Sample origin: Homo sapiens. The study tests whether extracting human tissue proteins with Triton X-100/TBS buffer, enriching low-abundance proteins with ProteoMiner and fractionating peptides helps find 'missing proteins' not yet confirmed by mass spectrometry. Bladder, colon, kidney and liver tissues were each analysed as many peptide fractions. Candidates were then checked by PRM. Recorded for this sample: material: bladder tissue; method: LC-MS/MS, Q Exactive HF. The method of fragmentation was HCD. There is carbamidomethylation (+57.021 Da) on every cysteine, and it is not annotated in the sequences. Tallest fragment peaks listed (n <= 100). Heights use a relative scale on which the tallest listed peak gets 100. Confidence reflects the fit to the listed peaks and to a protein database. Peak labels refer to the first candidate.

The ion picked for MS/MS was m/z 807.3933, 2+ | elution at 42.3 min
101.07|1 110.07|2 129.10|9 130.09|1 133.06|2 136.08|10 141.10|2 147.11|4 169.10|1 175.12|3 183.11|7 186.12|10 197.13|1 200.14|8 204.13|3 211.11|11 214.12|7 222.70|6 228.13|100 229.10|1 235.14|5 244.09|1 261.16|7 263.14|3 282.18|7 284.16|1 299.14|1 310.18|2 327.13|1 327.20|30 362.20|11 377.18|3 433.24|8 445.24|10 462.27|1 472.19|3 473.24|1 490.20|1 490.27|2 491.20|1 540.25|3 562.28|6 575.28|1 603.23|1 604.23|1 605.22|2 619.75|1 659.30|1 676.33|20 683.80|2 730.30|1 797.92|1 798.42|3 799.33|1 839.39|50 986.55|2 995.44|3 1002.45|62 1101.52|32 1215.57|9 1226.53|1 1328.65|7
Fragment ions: 129.10 = y1-18, 130.09 = y1-17, 136.08 = imm. Y, 147.11 = y1, 186.12 = y2-18, 200.14 = internal IN-28, 204.13 = y2, 214.12 = internal NV, 228.13 = internal IN, 235.14 = internal VY-28, 244.09 = internal NE, 261.16 = y3, 263.14 = internal VY, 299.14 = internal YY-28, 327.13 = internal YY, 327.20 = internal INV, 362.20 = y4, 377.18 = internal NVY, 433.24 = y5, 490.27 = internal INVY, 540.25 = internal NVYY, 562.28 = y6, 659.30 = y7-17, 676.33 = y7, 839.39 = y8, 1002.45 = y9, 1101.52 = y10, 1215.57 = y11, 1328.65 = y12
Proposed peptide: ERINVYYNEATGGK, 0.90
Calculated mass: 1612.7845 Da | Intensity explained: 82% | Bonds covered: 12 of 13 | Protein: Tubulin beta-4B chain (TUBB4B, P68371) | Protein's organism: Homo sapiens | Measured neutral mass: 1612.772 Da | Order not shown by the fragments: E1-R2